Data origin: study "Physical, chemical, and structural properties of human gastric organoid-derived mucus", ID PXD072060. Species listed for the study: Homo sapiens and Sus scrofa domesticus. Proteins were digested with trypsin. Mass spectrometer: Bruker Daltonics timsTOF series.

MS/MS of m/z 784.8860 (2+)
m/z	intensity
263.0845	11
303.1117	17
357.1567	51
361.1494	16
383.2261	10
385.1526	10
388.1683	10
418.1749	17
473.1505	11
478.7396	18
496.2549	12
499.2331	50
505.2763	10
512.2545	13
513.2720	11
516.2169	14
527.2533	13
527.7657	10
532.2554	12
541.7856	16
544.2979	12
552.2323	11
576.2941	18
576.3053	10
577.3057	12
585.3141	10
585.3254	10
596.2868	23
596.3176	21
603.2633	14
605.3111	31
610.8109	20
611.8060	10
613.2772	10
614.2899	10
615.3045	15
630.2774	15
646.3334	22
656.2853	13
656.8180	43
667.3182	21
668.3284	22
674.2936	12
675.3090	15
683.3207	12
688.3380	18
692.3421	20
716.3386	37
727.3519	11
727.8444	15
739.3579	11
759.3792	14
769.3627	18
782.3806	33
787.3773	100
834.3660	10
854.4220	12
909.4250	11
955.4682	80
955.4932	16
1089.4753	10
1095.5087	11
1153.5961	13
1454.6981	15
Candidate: LSC(+57.02)IGGQAPAPVC(+57.02)AAP (probable)
PTMs: carbamidomethylation on C3 and carbamidomethylation on C13 | Explained intensity: 41% | Bond coverage: 6 of 15 | Source protein: Mucin-5AC (MUC5AC, P98088) | Protein positions: 790-805 | Taxon: Homo sapiens | Precursor neutral mass: 1567.757 Da
Ion assignments:
int(C(+57.02)AA) 303.1117
int(PVC(+57.02)) 357.1567
b(3) 361.1494
y(4) 418.1749
int(PVC(+57.02)AA) 499.2331
int(PAPVC(+57.02)A) 596.2868
y(6) 614.2899
a(7) 688.3380
b(7) 716.3386
a(8) 759.3792
b(8)-H2O 769.3627
y(8) 782.3806
b(8) 787.3773
b(10) 955.4682
y(12) 1095.5087